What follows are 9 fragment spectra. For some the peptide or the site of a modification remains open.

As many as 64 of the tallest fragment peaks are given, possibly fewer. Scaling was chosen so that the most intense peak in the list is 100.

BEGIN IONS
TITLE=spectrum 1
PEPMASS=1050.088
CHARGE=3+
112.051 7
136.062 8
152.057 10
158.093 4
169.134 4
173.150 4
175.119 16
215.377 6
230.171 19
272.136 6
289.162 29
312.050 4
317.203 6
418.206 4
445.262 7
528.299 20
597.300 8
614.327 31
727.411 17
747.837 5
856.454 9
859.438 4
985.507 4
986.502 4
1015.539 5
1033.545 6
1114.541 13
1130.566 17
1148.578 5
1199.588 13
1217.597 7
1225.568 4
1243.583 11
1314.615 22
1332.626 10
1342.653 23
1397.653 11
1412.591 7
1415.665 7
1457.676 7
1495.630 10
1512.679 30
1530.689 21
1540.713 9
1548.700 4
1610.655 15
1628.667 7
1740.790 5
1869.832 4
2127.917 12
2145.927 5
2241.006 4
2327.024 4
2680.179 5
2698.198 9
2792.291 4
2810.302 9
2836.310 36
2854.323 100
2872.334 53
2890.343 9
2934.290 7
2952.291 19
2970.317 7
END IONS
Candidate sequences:
#1 [+229.1629]-SQT[+79.9663]TTERDS[+79.9663]DT[+79.9663]DVEEEELPVENR - 0.60
#2 [+229.1629]-SQTT[+79.9663]TERDS[+79.9663]DT[+79.9663]DVEEEELPVENR - 0.10
#3 [+229.1629]-SQTTT[+79.9663]ERDS[+79.9663]DT[+79.9663]DVEEEELPVENR - 0.10
#4 another sequence or form - 0.20
Neutral mass: 3147.242 Da
Assigned peaks (first sequence): 158.093 (y1-NH3) | 175.119 (y1) | 230.171 (tag ion) | 272.136 (y2-NH3) | 289.162 (y2) | 317.203 (b1) | 418.206 (y3) | 445.262 (b2) | 528.299 (b3-H3PO4) | 597.300 (y5-NH3) | 614.327 (y5) | 727.411 (y6) | 856.454 (y7) | 859.438 (b6-H3PO4) | 1015.539 (b7-H3PO4) | 1114.541 (y9) | 1130.566 (b8-H3PO4) | 1225.568 (y10-H2O) | 1243.583 (y10) | 1342.653 (y11) | 1412.591 (b10-H3PO4) | 1457.676 (y12) | 1540.713 (y13-H3PO4)

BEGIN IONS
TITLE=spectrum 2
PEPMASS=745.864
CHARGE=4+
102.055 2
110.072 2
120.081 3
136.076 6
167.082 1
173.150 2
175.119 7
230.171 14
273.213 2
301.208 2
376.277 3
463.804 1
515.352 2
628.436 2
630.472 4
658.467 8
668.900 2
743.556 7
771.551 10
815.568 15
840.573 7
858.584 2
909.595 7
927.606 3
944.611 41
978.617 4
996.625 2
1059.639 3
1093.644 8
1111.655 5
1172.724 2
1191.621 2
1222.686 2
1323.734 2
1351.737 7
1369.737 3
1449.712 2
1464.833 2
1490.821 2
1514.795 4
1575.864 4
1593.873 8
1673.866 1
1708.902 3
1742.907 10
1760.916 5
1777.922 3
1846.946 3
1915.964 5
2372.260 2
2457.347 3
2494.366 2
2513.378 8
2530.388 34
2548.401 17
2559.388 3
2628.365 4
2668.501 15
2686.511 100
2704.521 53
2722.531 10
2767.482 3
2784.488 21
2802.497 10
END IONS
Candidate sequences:
#1 [+229.1629]-AK[+229.1629]LS[+79.9663]S[+79.9663]S[+79.9663]DEEYLDEGLLK[+229.1629]R - 0.80
#2 another sequence or form - 0.20
Neutral mass: 2979.427 Da
Assigned peaks: 102.055 (E immonium) | 136.076 (Y immonium) | 175.119 (y1) | 230.171 (tag ion) | 273.213 (a1) | 301.208 (b1) | 463.804 (y6-H2O++) | 515.352 (y2-NH3) | 628.436 (y3-NH3) | 630.472 (a2) | 658.467 (b2) | 743.556 (a3) | 771.551 (b3) | 815.568 (y5) | 840.573 (b4-H3PO4) | 944.611 (y6) | 1059.639 (y7) | 1172.724 (y8) | 1464.833 (y10) | 1575.864 (y11-H2O) | 1593.873 (y11) | 1708.902 (y12) | 1777.922 (y13-H3PO4)

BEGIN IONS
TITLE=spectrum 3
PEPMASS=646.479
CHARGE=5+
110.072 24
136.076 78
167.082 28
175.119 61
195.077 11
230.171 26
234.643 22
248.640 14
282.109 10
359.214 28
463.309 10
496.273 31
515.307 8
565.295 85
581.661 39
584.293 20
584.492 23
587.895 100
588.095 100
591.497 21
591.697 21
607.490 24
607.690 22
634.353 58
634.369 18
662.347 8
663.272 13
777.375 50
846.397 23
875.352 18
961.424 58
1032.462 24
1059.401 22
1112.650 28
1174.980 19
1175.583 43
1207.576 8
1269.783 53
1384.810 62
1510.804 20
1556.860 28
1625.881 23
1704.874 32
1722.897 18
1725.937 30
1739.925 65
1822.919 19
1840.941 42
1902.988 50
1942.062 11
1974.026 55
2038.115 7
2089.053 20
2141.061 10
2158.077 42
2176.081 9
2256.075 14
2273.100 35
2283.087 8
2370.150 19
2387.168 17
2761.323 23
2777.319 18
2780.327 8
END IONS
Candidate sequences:
#1 [+229.1629]-EHS[+79.9663]PDS[+79.9663]DAYNS[+79.9663]GDDK[+229.1629]NEK[+229.1629]HR - 0.99
Mods: a TMT 6/10/11-plex tag on the N-terminus, phosphorylation on S3, phosphorylation on S6, phosphorylation on S11, a TMT 6/10/11-plex tag on K15 and a TMT 6/10/11-plex tag on K18
Matched intensity: 42%
Backbone bonds with an ion: 8 of 19
Neutral mass: 3227.359 Da
Order not fixed by the main ion series: P4-D5, S6-S11, G12-D13, K15-H19
Assigned peaks: 110.072 (H immonium) | 136.076 (Y immonium) | 175.119 (y1) | 230.171 (tag ion) | 248.640 (b2++) | 359.214 (b1) | 496.273 (b2) | 565.295 (b3-H3PO4) | 662.347 (b4-H3PO4) | 663.272 (b3) | 777.375 (b5-H3PO4) | 875.352 (b5) | 1059.401 (b7-H3PO4) | 1269.783 (y6) | 1384.810 (y7) | 1556.860 (y9) | 1625.881 (y10-H3PO4) | 1739.925 (y11-H3PO4) | 1902.988 (y12-H3PO4) | 1974.026 (y13-H3PO4) | 2089.053 (y14-H3PO4)

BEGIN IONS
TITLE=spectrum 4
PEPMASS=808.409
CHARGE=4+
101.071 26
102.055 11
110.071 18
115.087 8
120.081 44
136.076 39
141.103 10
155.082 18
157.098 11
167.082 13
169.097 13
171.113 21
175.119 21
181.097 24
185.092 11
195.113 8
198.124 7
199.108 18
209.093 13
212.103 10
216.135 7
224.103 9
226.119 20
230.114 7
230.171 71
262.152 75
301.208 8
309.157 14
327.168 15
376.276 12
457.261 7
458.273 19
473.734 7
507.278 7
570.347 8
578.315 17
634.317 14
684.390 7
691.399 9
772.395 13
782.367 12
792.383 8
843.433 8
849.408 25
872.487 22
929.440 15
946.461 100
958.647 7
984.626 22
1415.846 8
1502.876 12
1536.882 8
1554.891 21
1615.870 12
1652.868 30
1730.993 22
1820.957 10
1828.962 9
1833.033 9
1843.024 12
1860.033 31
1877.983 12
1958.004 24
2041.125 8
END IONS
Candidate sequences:
#1 [+229.1629]-ASS[+79.9663]LNFLNK[+229.1629]SVEEPTQPGGTGLSDSR with an M+1 precursor - 0.50
#2 [+229.1629]-AS[+79.9663]SLNFLNK[+229.1629]SVEEPTQPGGTGLSDSR with an M+1 precursor - 0.50
Neutral mass: 3229.607 Da (M+1 peak)
Assigned peaks (first sequence): 101.071 (Q immonium) | 102.055 (E immonium) | 120.081 (F immonium) | 155.082 (int PG) | 171.113 (int GL) | 175.119 (y1) | 181.097 (int PT-H2O) | 198.124 (int QP-CO) | 199.108 (int PT) | 212.103 (int PGG) | 226.119 (int QP) | 230.114 (int TQ) | 230.171 (tag ion) | 262.152 (y2) | 301.208 (b1) | 309.157 (int PTQ-H2O) | 327.168 (int PTQ) | 457.261 (b3-H3PO4) | 473.734 (y10++) | 570.347 (b4-H3PO4) | 634.317 (y6) | 684.390 (b5-H3PO4) | 782.367 (b5) | 792.383 (y8) | 849.408 (y9) | 929.440 (b6) | 946.461 (y10) | 1415.846 (b9-H3PO4) | 1502.876 (b10-H3PO4) | 1730.993 (b12-H3PO4) | 1828.962 (b12) | 1860.033 (b13-H3PO4) | 1958.004 (b13)

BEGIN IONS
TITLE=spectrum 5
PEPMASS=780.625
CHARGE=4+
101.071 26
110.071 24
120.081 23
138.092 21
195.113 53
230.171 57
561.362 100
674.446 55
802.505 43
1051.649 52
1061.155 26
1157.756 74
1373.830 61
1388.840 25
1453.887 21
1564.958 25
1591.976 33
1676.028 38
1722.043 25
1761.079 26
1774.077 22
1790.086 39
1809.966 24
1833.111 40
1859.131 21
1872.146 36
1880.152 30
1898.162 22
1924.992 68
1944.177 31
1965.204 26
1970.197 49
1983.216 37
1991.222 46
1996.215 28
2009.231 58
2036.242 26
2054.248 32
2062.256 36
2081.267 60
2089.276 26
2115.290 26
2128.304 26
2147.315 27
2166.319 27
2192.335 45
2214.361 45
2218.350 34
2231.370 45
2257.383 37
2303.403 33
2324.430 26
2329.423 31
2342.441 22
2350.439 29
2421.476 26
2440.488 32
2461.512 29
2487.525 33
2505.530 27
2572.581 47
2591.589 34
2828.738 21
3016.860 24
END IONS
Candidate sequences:
#1 [+229.1629]-FALLQVDS[+79.9663]GS[+79.9663]GS[+79.9663]DSEPGK[+229.1629]GK[+229.1629]GR - 0.55
#2 another sequence or form - 0.45
Neutral mass: 3118.471 Da
Assigned peaks: 101.071 (Q immonium) | 120.081 (F immonium) | 230.171 (tag ion) | 561.362 (b3) | 674.446 (b4) | 802.505 (b5) | 1157.756 (y7) | 1373.830 (y9)

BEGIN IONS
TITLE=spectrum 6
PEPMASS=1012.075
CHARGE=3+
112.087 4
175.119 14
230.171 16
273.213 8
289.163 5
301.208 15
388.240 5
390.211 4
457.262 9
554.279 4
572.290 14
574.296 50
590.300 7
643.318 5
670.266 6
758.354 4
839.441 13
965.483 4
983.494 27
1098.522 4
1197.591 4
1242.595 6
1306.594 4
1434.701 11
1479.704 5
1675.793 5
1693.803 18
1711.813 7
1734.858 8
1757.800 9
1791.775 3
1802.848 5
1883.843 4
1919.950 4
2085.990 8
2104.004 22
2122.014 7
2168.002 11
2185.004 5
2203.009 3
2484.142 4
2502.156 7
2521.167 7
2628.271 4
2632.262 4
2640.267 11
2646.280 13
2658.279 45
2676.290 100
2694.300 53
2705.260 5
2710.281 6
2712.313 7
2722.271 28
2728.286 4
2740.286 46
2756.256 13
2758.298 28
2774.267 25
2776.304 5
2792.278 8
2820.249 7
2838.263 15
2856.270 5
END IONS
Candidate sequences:
#1 [+229.1629]-ASS[+79.9663]DGEGTM[+15.9949]SRPAS[+79.9663]VDGSPVS[+79.9663]PSTNR - 0.80
#2 [+229.1629]-ASS[+79.9663]DGEGTM[+15.9949]S[+79.9663]RPASVDGSPVS[+79.9663]PSTNR - 0.10
#3 [+229.1629]-ASS[+79.9663]DGEGT[+79.9663]M[+15.9949]SRPASVDGSPVS[+79.9663]PSTNR - 0.05
Neutral mass: 3033.203 Da
Assigned peaks (first sequence): 112.087 (R-NH3 immonium) | 175.119 (y1) | 230.171 (tag ion) | 273.213 (a1) | 289.163 (y2) | 301.208 (b1) | 388.240 (b2) | 390.211 (y3) | 457.262 (b3-H3PO4) | 572.290 (b4-H3PO4) | 574.296 (y5) | 643.318 (y6-H3PO4) | 670.266 (b4) | 758.354 (b6-H3PO4) | 839.441 (y8-H3PO4) | 983.494 (y10-H3PO4) | 1098.522 (y11-H3PO4) | 1197.591 (y12-H3PO4) | 1306.594 (b11-H3PO4)

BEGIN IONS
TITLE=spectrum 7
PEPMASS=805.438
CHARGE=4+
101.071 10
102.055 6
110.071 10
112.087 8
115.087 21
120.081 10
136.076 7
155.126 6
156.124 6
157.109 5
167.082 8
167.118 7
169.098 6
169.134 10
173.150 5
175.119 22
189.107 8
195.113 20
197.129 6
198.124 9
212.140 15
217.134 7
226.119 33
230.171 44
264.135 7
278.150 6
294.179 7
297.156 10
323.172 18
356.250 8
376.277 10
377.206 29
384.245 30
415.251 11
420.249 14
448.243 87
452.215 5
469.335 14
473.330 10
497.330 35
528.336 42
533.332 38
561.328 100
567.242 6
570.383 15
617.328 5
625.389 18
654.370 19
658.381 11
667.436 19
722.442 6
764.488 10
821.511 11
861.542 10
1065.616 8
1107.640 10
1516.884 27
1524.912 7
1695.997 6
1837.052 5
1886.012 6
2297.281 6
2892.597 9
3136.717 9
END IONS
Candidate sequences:
#1 [+229.1629]-NALPPVLT[+79.9663]TVN[+0.9840]GQSPPEHSAPAK[+229.1629]VVR - 0.75
#2 another sequence or form - 0.25
Neutral mass: 3217.723 Da
Assigned peaks: 101.071 (Q immonium) | 102.055 (E immonium) | 110.071 (H immonium) | 112.087 (R-NH3 immonium) | 157.109 (y1-H2O) | 175.119 (y1) | 230.171 (tag ion) | 415.251 (b2) | 528.336 (b3) | 625.389 (b4) | 722.442 (b5) | 821.511 (b6) | 1516.884 (y12) | 1886.012 (y16-H2O)

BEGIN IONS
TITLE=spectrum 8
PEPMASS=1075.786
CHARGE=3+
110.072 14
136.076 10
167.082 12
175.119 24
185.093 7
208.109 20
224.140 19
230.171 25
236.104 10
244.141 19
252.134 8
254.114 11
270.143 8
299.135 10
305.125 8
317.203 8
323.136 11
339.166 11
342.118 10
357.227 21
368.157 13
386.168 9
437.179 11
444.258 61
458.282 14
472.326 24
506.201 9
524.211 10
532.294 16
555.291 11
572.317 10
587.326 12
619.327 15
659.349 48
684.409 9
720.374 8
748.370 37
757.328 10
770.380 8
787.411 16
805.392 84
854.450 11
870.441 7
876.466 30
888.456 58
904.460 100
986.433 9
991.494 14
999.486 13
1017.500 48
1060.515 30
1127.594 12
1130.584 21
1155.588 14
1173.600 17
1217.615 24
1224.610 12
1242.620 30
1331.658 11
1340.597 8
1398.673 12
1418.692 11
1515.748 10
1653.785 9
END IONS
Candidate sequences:
#1 [+229.1629]-SQSSEGVSS[+79.9663]LSSSPSNS[+79.9663]LETQSQSLS[+79.9663]R - 0.65
#2 [+229.1629]-SQSSEGVSSLSSS[+79.9663]PSNS[+79.9663]LETQSQSLS[+79.9663]R - 0.15
#3 [+229.1629]-SQSSEGVSSLS[+79.9663]SSPSNS[+79.9663]LETQSQSLS[+79.9663]R - 0.05
#4 [+229.1629]-SQSSEGVSSLSS[+79.9663]SPSNS[+79.9663]LETQSQSLS[+79.9663]R - 0.05
Neutral mass: 3224.336 Da
Assigned peaks (first sequence): 167.082 (int SP-H2O) | 175.119 (y1) | 185.093 (int SP) | 230.171 (tag ion) | 244.141 (y2-H3PO4) | 299.135 (int PSN) | 317.203 (b1) | 342.118 (y2) | 357.227 (y3-H3PO4) | 386.168 (int SPSN) | 444.258 (y4-H3PO4) | 532.294 (b3) | 572.317 (y5-H3PO4) | 619.327 (b4) | 659.349 (y6-H3PO4) | 720.374 (a5) | 748.370 (b5) | 757.328 (y6) | 787.411 (y7-H3PO4) | 805.392 (b6) | 876.466 (a7) | 888.456 (y8-H3PO4) | 904.460 (b7) | 986.433 (y8) | 991.494 (b8) | 1017.500 (y9-H3PO4) | 1060.515 (b9-H3PO4) | 1130.584 (y10-H3PO4) | 1173.600 (b10-H3PO4) | 1340.597 (b11-H2O)

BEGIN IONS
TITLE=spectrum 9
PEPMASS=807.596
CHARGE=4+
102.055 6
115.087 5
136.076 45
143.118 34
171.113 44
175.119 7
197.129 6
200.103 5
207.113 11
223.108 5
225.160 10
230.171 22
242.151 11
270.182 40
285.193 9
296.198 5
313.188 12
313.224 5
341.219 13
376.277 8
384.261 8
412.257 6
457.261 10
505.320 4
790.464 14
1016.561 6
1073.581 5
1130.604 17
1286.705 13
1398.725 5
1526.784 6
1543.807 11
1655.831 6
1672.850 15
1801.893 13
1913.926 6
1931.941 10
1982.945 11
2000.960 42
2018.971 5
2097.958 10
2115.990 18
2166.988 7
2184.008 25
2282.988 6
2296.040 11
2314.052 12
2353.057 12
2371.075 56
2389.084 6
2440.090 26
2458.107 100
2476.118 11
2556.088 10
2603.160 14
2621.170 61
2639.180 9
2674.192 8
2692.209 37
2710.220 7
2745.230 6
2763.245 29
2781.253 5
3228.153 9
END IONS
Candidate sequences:
#1 [+229.1629]-C[+57.0215]AATMASSDEDGTNGGASEAGEDREAPGER - 0.35
#2 another sequence or form - 0.65
Neutral mass: 3226.355 Da
Assigned peaks: 102.055 (E immonium) | 175.119 (y1) | 230.171 (tag ion)

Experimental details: Species of origin: Homo sapiens. The digesting enzyme was trypsin. Analysis was carried out on Q Exactive HF-X. The peak lists were processed by MaxQuant, which moves fragments of known charge to their 1+ m/z.